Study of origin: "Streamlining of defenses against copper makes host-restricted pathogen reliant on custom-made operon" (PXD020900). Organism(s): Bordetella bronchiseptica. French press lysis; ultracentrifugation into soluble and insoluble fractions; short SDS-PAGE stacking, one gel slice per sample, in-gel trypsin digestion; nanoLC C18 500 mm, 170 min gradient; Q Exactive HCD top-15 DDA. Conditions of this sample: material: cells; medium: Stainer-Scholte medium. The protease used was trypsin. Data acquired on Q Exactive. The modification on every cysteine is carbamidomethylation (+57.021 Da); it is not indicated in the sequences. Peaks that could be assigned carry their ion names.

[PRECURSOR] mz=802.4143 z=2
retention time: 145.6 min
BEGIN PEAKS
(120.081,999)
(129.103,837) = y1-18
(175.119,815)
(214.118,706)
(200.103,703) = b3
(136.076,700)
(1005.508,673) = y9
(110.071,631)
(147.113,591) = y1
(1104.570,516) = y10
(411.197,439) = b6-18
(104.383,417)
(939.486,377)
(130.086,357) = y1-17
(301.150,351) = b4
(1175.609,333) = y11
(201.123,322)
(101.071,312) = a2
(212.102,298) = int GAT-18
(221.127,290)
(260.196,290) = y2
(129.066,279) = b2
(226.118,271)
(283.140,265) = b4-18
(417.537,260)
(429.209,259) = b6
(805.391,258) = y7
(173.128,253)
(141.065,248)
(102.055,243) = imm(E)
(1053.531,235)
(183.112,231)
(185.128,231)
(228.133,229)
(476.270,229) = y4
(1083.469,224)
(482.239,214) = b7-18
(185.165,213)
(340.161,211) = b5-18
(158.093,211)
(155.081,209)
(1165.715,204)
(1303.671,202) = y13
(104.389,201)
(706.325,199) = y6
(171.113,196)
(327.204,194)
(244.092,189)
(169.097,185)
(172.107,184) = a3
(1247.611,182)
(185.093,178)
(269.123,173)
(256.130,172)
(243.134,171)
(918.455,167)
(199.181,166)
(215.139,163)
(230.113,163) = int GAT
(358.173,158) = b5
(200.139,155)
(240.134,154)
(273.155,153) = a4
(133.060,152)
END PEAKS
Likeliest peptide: AGATGAAVSLVDDSEIK 99%
Mods: none
Matched intensity: 44%
Bond coverage: 12 of 16
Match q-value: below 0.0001
Source protein: DEAD/DEAH box helicase (L490_4744, A0ABR4RLU1)
Protein positions: 343-359
Taxon: Bordetella bronchiseptica